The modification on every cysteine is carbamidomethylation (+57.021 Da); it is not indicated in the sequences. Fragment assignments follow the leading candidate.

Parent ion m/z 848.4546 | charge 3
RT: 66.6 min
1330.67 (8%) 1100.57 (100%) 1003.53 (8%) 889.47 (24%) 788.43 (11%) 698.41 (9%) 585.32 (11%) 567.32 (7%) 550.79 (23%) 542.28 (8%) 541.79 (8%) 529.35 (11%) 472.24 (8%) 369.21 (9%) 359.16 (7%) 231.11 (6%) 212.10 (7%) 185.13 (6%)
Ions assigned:
- 185.13: b2
- 212.10: internal PN
- 359.16: internal ASAE
- 369.21: internal PTAV
- 472.24: b5
- 529.35: y5
- 541.79: y11-H2O^2
- 542.28: y11-NH3^2
- 550.79: y11^2
- 567.32: b6-H2O
- 585.32: b6
- 698.41: b7
- 788.43: y8
- 889.47: y9
- 1003.53: y10
- 1100.57: y11
- 1330.67: y13
Best candidate: IASAEILPTAVFTEPNTGSDLGALR (90%)
Elemental formula: C112H183N29O38 | Precursor mass error: +5.5 ppm | Intensity explained: 98% | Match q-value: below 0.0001 | Observed mass: 2542.342 Da | Residues the ladder does not order: I1-A2, S3-E5, P8-F12, T13-E14, G18-D20, L21-R25

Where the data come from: The sample derives from Caulobacter vibrioides. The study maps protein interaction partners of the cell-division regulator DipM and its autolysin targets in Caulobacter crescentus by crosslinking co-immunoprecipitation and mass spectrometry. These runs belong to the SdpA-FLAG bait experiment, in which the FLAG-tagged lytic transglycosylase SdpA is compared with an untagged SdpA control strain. Recorded for this sample: strain: NA1000 derivative; material: cells; extract: anti-FLAG co-immunoprecipitation after formaldehyde crosslinking. Protease for the digest: trypsin. The measurements used Q Exactive Plus as the mass spectrometer and HCD for fragmentation.